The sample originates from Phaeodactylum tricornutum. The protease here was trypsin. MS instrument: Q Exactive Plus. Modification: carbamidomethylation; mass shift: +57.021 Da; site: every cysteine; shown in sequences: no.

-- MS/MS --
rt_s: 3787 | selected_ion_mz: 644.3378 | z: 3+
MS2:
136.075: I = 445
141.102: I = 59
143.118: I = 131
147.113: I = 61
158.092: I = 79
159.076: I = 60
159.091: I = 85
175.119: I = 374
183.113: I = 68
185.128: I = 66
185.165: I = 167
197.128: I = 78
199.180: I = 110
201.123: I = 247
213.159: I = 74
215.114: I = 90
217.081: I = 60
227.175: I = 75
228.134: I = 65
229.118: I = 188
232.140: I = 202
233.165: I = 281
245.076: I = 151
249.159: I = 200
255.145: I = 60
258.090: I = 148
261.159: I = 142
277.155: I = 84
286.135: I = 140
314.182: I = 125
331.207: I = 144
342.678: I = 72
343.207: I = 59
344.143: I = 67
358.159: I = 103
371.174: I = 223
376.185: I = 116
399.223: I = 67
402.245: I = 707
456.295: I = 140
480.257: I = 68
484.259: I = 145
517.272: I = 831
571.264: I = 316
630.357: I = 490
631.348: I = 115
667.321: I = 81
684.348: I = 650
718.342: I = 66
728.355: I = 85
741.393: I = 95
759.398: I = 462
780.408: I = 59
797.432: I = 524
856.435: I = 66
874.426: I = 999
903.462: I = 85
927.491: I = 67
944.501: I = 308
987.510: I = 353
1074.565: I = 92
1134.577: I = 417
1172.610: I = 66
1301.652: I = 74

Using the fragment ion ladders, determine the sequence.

The precursor at m/z 644.3378, charge 3+, has a neutral mass of 1929.992 Da.

y fragments, read from the C-terminus, starting with one water and one proton (19.018):
y1 175.119: +156.101 = R
y2 232.140: +57.021 = G
y3 331.207: +99.067 = V
y4 402.245: +71.038 = A
y5 517.272: +115.027 = D
y6 630.357: +113.085 = L/I
y7 759.398: +129.041 = E
y8 874.426: +115.028 = D
y9 987.510: +113.084 = L/I
y10 1134.577: +147.067 = F
Last y ion to MH+: 796.42 = a gap (residues unknown)

b series, read from the N-terminus, starting from a proton (1.007):
b(n) 314.182: +313.175 = a gap (residues unknown)
b(n) 571.264: +257.082 = a gap that fits C(+57.02) + P, or E + Q (order open)
b(n) 684.348: +113.084 = L/I
b(n) 797.432: +113.084 = L/I
b(n) 944.501: +147.069 = F
b(n) 1172.610: +228.109 = a gap that fits D + L/I, or E + V, or M + P (order open)
b(n) 1301.652: +129.042 = E

Reading, N- to C-terminus: <313.175><257.082>LLFLDELDAVGR (unresolved stretches are given as masses). Any L could be I.

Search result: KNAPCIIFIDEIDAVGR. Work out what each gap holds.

The gap of 313.175 is KNA, calculated 313.175.
The gap of 257.082 is PC(cam), calculated 257.083.
The peptide's calculated mass is 1929.998 Da.

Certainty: secure, 99%
Labelled peaks:
  158.092 y1-NH3+
  175.119 y1+
  199.180 int(II-CO)
  201.123 int(ID-CO)
  215.114 y2-NH3+
  217.081 int(DE-CO)
  227.175 int(II)
  228.134 int(AVG)
  229.118 int(ID)
  232.140 y2+
  233.165 int(IF-CO)
  245.076 int(DE)
  258.090 int(PC)
  261.159 int(IF)
  286.135 b5++
  314.182 b3+
  331.207 y3+
  342.678 b6++
  358.159 int(IDE)
  371.174 int(PCI)
  376.185 int(FID)
  399.223 b7++
  402.245 y4+
  484.259 int(PCII)
  517.272 y5+
  571.264 b5+
  630.357 y6+
  667.321 b6-NH3+
  684.348 b6+
  741.393 y7-H2O+
  759.398 y7+
  780.408 b7-NH3+
  797.432 b7+
  874.426 y8+
  944.501 b8+
  987.510 y9+
  1134.577 y10+
  1172.610 b10+
  1301.652 b11+